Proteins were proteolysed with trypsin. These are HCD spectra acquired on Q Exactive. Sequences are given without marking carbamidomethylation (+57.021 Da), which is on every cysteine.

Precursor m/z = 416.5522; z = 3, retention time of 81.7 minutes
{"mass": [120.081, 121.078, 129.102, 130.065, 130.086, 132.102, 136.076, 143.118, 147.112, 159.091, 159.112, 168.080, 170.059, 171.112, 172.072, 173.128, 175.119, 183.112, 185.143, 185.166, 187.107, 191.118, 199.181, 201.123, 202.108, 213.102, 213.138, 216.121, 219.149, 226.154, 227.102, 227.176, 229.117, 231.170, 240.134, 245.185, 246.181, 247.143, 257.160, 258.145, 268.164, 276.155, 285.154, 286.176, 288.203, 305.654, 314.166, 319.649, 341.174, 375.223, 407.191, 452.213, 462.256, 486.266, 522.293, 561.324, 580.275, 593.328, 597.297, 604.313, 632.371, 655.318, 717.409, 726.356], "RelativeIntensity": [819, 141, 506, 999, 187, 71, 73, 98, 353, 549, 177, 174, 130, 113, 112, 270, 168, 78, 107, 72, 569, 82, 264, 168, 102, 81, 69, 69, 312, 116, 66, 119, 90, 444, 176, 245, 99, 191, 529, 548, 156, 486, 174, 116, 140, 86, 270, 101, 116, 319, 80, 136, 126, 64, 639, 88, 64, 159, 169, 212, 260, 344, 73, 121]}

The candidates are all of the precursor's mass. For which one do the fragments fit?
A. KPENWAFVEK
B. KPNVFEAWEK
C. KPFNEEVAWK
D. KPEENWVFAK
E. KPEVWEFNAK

Choice A, KPENWAFVEK.

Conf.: 99%
Labelled peaks: 120.081 -> imm(F), 129.102 -> y1-H2O, 130.086 -> y1-NH3, 147.112 -> y1, 159.091 -> imm(W), 226.154 -> b2, 258.145 -> y2-H2O, 276.155 -> y2, 319.649 -> b5-NH3++, 375.223 -> y3, 452.213 -> b4-NH3, 522.293 -> y4, 593.328 -> y5, 655.318 -> b5, 726.356 -> b6